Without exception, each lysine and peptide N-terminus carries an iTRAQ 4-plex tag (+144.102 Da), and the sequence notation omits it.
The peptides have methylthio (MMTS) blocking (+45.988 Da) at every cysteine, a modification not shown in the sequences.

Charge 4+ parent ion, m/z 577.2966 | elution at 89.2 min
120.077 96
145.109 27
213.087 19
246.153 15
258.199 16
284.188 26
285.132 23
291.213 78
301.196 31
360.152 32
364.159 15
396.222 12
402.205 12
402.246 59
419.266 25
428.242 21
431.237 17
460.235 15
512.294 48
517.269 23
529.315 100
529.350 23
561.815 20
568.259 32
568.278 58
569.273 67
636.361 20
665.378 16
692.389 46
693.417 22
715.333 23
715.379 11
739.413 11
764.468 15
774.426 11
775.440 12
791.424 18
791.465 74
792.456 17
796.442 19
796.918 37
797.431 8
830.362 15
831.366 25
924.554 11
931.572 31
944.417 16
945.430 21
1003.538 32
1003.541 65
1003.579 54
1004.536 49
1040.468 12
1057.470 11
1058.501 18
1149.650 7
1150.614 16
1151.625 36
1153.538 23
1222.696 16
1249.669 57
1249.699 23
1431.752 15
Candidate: RLDYVPDFVLNDFCQK [almost certain, 99%]
Elemental formula: C99[13C]6H160N24[15N]2O28S2
Monoisotopic mass: 2305.1479 Da
Precursor mass error: +4.1 ppm
Explained intensity: 38%
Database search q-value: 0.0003
Neutral mass: 2305.157 Da
Order taken from the database: R1-D3, P6-D7
Annotation: 291.213 -> y1 | 419.266 -> y2 | 568.278 -> y3 | 715.333 -> y4 | 830.362 -> y5 | 944.417 -> y6 | 529.315 -> b3 | 692.389 -> b4 | 791.465 -> b5 | 1003.538 -> b7 | 1150.614 -> b8 | 1249.669 -> b9 | 402.246 -> y2-NH3 | 1040.468 -> y7-NH3 | 512.294 -> b3-NH3 | 774.426 -> b5-NH3 | 145.109 -> intact tag

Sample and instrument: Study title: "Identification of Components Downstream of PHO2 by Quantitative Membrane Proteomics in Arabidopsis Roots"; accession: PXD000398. The sample comes from Arabidopsis thaliana. Recorded for this sample: material: root; fraction: SCX fraction 48. Digestion enzyme: trypsin. Run on TripleTOF 5600.